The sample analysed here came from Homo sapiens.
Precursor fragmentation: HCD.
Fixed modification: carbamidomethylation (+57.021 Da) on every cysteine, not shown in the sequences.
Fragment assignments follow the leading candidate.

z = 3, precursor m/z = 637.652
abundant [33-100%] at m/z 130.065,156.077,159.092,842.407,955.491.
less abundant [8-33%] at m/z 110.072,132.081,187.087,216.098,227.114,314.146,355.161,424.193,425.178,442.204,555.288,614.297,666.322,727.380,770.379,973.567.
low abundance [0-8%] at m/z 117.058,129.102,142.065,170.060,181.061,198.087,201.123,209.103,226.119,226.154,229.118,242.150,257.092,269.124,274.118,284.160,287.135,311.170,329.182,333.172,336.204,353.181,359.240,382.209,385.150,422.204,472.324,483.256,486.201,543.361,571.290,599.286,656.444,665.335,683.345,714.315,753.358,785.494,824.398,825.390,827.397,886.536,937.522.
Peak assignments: {"110.072": "imm(H)", "156.077": "y1", "159.092": "imm(W)", "198.087": "int(SQ-H2O)", "201.123": "int(ID-CO)", "209.103": "y2-H2O", "216.098": "int(SQ)", "226.119": "int(PQ)", "226.154": "b2", "227.114": "y2", "229.118": "int(ID)", "242.150": "int(QL)", "269.124": "int(QSA-H2O)", "274.118": "int(WS)", "287.135": "int(QSA)", "311.170": "int(SQL-H2O)", "314.146": "y3", "329.182": "int(SQL)", "333.172": "y6-H2O²⁺", "336.204": "b3-H2O", "355.161": "int(PQE)", "424.193": "y4-H2O", "425.178": "y4-NH3", "442.204": "y4", "483.256": "b4", "486.201": "int(PQEM)", "555.288": "y5", "571.290": "b9²⁺", "599.286": "int(PQEMI)", "614.297": "b5", "665.335": "y6-H2O", "666.322": "y6-NH3", "683.345": "y6", "714.315": "int(PQEMID)", "727.380": "b6", "753.358": "y7-NH3", "770.379": "y7", "824.398": "b7-H2O", "842.407": "b7", "955.491": "b8"}
Leading candidate: KPQEMIDIWSQLQSAH (0.99)
Formula: C84H131N23O26S
Explained intensity: 78%
Species: Homo sapiens
Order taken from the database: K1-P2, Q3-E4